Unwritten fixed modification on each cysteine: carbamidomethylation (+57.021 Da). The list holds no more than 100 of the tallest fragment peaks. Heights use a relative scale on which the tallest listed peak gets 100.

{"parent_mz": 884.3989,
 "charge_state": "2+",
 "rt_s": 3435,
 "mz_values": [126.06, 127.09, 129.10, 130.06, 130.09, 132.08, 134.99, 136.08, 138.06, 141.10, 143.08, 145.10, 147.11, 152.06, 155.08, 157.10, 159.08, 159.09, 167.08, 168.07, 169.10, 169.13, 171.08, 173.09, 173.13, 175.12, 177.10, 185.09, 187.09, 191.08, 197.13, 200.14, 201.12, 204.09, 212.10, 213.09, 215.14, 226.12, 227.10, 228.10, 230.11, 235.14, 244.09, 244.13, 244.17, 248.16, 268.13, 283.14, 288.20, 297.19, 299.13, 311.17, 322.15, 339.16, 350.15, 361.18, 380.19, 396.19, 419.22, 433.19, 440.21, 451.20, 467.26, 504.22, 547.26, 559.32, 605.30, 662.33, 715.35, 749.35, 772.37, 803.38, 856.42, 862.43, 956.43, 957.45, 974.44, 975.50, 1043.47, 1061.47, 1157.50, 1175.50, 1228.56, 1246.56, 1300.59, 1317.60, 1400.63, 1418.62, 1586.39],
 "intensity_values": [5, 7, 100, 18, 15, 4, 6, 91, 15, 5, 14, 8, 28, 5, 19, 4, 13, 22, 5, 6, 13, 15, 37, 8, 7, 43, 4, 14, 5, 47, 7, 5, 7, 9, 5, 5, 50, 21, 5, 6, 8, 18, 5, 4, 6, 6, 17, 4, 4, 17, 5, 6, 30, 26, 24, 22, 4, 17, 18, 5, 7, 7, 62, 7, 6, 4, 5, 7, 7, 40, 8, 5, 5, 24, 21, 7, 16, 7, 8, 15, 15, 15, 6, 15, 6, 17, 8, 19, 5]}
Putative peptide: YWTAANSW[+15.9949]GPAWGER (high, 90%)
PTMs: oxidation on W8
Monoisotopic mass: 1766.7801 Da
Precursor error: +1.8 ppm
Matched intensity: 34%
Backbone bonds with an ion: 11 of 14
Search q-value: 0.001
Species: Homo sapiens
Precursor neutral mass: 1766.783 Da
Order not fixed by the main ion series: Y1-W2, P10-A11, G13-E14
Explained peaks:
ion	m/z
Imm-Y	136.08
Imm-W	159.09
y1	175.12
internal-GPA	226.12
a2	322.15
b2	350.15
y3	361.18
b3-H2O	433.19
b3	451.20
b4-H2O	504.22
y4	547.26
y6	715.35
y7	772.37
y8-H2O	956.43
y8	974.44
y9-H2O	1043.47
y9	1061.47
y10-H2O	1157.50
y10	1175.50
y11-H2O	1228.56
y11	1246.56
y12	1317.60
y13-H2O	1400.63
y13	1418.62

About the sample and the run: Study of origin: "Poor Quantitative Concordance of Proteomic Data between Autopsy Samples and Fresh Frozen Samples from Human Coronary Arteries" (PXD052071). Source organism: Homo sapiens. Conditions of this sample: material: left anterior descending coronary artery, proximal segment. The digest was prepared with trypsin. The mass spectrometer used was Q Exactive HF, with HCD as the fragmentation method.